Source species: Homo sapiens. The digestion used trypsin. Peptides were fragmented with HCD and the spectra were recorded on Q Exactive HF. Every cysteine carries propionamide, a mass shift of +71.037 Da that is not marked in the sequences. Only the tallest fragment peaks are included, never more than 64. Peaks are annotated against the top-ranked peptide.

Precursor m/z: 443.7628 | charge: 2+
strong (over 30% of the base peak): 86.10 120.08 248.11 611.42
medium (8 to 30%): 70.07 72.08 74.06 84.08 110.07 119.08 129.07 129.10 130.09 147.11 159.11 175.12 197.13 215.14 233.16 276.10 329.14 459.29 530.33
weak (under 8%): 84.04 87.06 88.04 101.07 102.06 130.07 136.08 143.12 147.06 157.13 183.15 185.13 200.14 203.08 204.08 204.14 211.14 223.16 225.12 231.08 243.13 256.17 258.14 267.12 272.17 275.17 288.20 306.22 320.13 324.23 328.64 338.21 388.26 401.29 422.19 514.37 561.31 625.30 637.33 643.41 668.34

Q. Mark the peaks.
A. 70.07 imm P; 74.06 a1; 86.10 imm L/I; 175.12 y1; 183.15 internal-PL-CO; 211.14 internal-PL; 248.11 a2; 276.10 b2; 288.20 y2; 306.22 y5 2+; 324.23 internal-PLL; 401.29 y3; 514.37 y4; 611.42 y5

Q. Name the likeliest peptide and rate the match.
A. {"TCPLLLR": "fairly high, 95%"}